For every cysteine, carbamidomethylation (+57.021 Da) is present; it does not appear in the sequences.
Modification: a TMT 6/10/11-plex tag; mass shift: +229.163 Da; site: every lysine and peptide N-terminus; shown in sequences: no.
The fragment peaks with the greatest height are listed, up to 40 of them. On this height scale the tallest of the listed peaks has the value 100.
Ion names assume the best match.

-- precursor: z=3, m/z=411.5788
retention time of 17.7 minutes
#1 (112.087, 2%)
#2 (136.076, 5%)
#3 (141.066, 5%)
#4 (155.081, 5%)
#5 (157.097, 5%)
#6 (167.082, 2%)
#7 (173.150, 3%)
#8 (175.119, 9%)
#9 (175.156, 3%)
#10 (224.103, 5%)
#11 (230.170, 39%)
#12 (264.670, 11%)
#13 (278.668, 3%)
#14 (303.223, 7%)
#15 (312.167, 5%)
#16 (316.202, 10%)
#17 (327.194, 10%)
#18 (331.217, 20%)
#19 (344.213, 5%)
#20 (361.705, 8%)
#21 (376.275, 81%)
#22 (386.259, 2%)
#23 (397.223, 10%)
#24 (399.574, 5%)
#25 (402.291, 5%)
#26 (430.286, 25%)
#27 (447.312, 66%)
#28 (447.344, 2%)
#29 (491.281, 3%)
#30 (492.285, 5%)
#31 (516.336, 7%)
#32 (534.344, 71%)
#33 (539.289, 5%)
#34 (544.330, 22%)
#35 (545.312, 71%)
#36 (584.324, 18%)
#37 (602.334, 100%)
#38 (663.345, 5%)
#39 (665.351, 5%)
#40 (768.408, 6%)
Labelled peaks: internal GP 155.08 | tag ion 230.17 | a1 303.22 | y4^2 316.20 | b1 331.22 | y1 376.28 | a2 402.29 | b2 430.29 | y2 447.31 | y3-H2O 516.34 | y3 534.34 | b3 545.31 | b4-H2O 584.32 | b4 602.33 | b6-H2O 768.41
Proposed peptides:
1) TVDGPSAK - high
Modifications: only the fixed ones; Share of listed intensity explained: 79%; Cleavages seen: 7 of 7; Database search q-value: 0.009; Protein match: Glyceraldehyde-3-phosphate dehydrogenase (D7RF64); Neutral mass: 1231.715 Da; Order not shown by the fragments: none

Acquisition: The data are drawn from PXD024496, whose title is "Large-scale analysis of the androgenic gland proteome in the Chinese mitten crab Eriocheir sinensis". This sample is of Eriocheir sinensis origin. Conditions of this sample: material: androgenic gland. Proteins were proteolysed with trypsin. These are HCD spectra acquired on Q Exactive HF.